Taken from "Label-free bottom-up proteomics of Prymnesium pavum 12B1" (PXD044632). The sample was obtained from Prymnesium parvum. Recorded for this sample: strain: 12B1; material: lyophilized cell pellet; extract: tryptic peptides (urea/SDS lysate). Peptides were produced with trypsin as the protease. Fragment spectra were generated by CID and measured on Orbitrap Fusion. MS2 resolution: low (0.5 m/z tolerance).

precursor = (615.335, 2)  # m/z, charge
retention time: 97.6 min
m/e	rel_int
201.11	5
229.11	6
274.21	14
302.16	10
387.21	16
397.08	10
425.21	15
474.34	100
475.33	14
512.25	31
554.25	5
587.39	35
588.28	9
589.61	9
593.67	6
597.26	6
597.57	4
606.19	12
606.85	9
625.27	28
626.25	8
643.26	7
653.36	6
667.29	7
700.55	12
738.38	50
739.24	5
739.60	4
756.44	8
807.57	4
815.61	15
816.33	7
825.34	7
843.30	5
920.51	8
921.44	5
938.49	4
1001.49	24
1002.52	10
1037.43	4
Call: EVGEDLISLVR
Confidence: 0.99
Mods: none; Calculated monoisotopic mass: 1228.6663 Da; Bond coverage: 7 of 10; Source protein: Uncharacterized protein (AB1Y20_022473, A0AB34JIY7); Protein positions: 3-13; Precursor neutral mass: 1228.655 Da
Ion assignments: 201.11 (a2), 229.11 (b2), 274.21 (y2), 387.21 (y3 or a4), 397.08 (b4-H2O), 474.34 (y4), 475.33 (y4 13C), 512.25 (b5-H2O), 587.39 (y5), 588.28 (y5 13C), 606.19 (parent-H2O^2), 625.27 (b6-H2O), 626.25 (b6-H2O 13C), 643.26 (b6), 700.55 (y6), 738.38 (b7-H2O), 739.24 (b7-H2O 13C), 756.44 (b7), 815.61 (y7), 825.34 (b8-H2O), 843.30 (b8), 938.49 (b9-H2O), 1001.49 (y9), 1002.52 (y9 13C), 1037.43 (b10-H2O)